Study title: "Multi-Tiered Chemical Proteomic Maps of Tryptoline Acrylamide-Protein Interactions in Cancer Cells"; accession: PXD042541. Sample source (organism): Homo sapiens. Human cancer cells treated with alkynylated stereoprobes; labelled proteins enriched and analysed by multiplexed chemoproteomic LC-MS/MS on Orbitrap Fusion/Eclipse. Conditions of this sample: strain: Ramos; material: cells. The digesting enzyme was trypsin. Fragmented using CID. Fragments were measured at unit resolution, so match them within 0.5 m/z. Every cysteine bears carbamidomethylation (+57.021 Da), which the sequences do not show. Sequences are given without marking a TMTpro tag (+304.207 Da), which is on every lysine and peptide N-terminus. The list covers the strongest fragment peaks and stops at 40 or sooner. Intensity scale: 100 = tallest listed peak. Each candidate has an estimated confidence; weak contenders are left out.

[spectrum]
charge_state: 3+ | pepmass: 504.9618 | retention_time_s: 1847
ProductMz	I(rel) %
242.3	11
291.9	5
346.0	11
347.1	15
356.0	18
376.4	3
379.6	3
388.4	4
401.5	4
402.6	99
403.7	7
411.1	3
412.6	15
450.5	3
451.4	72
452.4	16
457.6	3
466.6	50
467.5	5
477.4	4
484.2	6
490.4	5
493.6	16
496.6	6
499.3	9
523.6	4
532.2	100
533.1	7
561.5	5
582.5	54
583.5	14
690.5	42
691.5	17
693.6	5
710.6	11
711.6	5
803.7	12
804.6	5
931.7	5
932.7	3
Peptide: GQAELQMK (almost certain, 99%)
Formula: C53[13C]14H115N13[15N]4O19S
Calculated mass: 1511.8627 Da
Mass error: +0.6 ppm
Explained intensity: 85%
Bonds covered: 6 of 7
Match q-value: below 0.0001
Protein: Nesprin-2 (SYNE2, Q8WXH0)
Location: 2684-2691
Measured neutral mass: 1511.864 Da
Order not shown by the fragments: G1-Q2
Peak identities: 291.9 is y2^2+, 346.0 is b4^2+, 356.0 is y3^2+, 402.6 is b5^2+, 412.6 is y4^2+, 451.4 is y1, 452.4 is y1 isotope, 466.6 is b6^2+, 490.4 is b2, 499.3 is precursor-H2O^3+, 532.2 is b7^2+, 561.5 is b3, 582.5 is y2, 583.5 is y2 isotope, 690.5 is b4, 691.5 is b4 isotope, 693.6 is y3-NH3, 710.6 is y3, 711.6 is y3 isotope, 803.7 is b5, 804.6 is b5 isotope, 931.7 is b6, 932.7 is b6 isotope